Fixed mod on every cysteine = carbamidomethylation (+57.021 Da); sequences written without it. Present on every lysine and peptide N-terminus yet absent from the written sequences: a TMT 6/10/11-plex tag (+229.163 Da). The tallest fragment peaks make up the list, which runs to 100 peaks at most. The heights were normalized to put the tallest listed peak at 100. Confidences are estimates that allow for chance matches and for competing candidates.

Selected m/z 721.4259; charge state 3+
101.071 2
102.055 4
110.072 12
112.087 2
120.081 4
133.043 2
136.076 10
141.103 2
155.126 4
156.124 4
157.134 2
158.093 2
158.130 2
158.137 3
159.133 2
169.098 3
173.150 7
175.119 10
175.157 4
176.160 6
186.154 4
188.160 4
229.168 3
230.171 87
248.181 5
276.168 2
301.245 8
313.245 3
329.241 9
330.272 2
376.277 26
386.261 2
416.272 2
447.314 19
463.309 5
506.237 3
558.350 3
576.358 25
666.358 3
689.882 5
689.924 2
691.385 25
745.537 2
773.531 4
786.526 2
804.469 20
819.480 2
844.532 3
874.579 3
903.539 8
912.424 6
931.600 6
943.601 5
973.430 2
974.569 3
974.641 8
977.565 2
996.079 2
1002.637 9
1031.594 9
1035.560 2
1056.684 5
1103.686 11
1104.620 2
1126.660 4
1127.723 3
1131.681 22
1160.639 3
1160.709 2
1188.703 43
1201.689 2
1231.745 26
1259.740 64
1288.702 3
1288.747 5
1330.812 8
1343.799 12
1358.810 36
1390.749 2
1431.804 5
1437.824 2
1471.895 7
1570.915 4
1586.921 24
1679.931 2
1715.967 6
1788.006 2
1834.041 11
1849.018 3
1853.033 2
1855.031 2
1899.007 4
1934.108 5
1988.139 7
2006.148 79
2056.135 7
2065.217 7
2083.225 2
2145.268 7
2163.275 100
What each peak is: {"102.055": "immonium E", "230.171": "intact tag", "301.245": "a1", "329.241": "b1", "376.277": "y1", "416.272": "b2", "447.314": "y2", "558.350": "y3-H2O", "576.358": "y3", "691.385": "y4", "745.537": "a3", "773.531": "b3", "804.469": "y5", "874.579": "b4", "903.539": "y6", "931.600": "b5", "974.569": "y7", "974.641": "a6", "1002.637": "b6", "1031.594": "y8", "1103.686": "a7", "1131.681": "b7", "1160.639": "y9", "1160.709": "a8", "1188.703": "b8", "1231.745": "a9", "1259.740": "b9", "1288.702": "y11", "1330.812": "a10", "1358.810": "b10", "1471.895": "b11", "1586.921": "b12", "1715.967": "b13", "1834.041": "y14"}
Candidate peptides: {"VSKTGAEGAVLDEAK": "99%"}
Formula: C86[13C]12H167N20[15N]3O30 | Error: -0.2 ppm | Bonds covered: 14 of 14 | Precursor neutral mass: 2161.256 Da | Order not fixed by the main ion series: none

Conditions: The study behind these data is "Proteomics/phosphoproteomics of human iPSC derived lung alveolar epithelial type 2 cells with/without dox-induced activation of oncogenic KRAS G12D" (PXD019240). The sample was taken from Homo sapiens. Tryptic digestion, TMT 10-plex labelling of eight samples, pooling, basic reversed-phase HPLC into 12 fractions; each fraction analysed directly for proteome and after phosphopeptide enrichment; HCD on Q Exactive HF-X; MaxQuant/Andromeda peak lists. Recorded for this sample: strain: iPSC line with NKX2-1 GFP and SFTPC tdTomato reporters; material: iPSC-derived alveolar epithelial type 2 cells; genotype: doxycycline-inducible KRAS G12D in AAVS1; extract: whole proteome; tmt mix: doxycycline vs vehicle. The digestion used trypsin. Note that the instrument was Q Exactive HF-X. Fragment peaks have been charge-reduced to 1+ wherever their charge could be determined.